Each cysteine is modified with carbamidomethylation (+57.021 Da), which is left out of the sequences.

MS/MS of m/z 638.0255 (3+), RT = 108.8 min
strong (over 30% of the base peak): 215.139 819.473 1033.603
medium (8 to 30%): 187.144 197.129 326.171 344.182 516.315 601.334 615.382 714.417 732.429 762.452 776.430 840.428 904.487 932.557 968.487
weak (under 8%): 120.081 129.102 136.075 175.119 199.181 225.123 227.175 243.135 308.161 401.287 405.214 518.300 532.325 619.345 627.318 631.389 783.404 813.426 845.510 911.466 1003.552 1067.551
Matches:
1. LTLGYAILVGAGGVM(ox)GYLK 99%
PTMs: oxidation on M15
Formula: C89H146N20O24S
Precursor error: +0.4 ppm
Neutral mass: 1911.055 Da
Fragment matches:
129.102: y1-H2O+
136.075: Imm-Y
187.144: a2+
197.129: b2-H2O+
215.139: b2+
405.214: LGYA internal
601.334: b6-H2O+
619.345: b6+
627.318: y5+
714.417: b7-H2O+
732.429: b7+
776.430: y8-CH4SO+
783.404: y7+
840.428: y8+
845.510: b8+
904.487: y10-CH4SO+
911.466: y9+
968.487: y10+
1003.552: y11-CH4SO+
1067.551: y11+

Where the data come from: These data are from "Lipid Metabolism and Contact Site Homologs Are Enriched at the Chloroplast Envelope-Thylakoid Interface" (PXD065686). The material is from Lathyrus oleraceus. Recorded for this sample: material: chloroplast membrane fraction; extract: sucrose gradient membrane fraction, in-gel tryptic digest. Digested with trypsin. Acquisition instrument: Orbitrap Eclipse.